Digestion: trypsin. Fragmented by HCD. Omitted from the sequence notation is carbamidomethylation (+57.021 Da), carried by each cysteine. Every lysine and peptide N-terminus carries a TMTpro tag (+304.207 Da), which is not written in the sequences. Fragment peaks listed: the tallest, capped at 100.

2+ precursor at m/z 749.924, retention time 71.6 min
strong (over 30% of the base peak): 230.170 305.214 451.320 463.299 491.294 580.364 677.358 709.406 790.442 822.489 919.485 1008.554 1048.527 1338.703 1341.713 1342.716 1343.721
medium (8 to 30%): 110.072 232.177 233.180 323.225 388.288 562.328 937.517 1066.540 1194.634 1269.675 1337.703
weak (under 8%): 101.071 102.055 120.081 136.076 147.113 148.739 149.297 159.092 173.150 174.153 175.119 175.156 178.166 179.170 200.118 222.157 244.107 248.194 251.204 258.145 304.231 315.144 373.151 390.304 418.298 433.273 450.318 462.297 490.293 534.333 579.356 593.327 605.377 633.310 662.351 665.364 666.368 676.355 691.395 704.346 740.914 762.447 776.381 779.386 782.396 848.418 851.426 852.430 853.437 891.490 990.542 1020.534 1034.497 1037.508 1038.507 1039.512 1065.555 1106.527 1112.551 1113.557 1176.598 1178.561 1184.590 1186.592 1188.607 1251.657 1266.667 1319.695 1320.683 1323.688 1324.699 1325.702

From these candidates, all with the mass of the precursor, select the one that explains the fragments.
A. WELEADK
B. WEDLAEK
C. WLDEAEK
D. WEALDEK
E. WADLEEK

WADLEEK, candidate E.

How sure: 99%
Matched peaks: 451.320 = y1, 580.364 = y2, 709.406 = y3, 822.489 = y4, 937.517 = y5, 1008.554 = y6, 491.294 = b1, 562.328 = b2, 677.358 = b3, 790.442 = b4, 919.485 = b5, 1048.527 = b6, 691.395 = y3-H2O, 990.542 = y6-H2O, 463.299 = a1, 534.333 = a2, 762.447 = a4, 891.490 = a5, 1020.534 = a6, 740.914 = precursor-H2O++, 102.055 = imm(E), 159.092 = imm(W), 305.214 = whole tag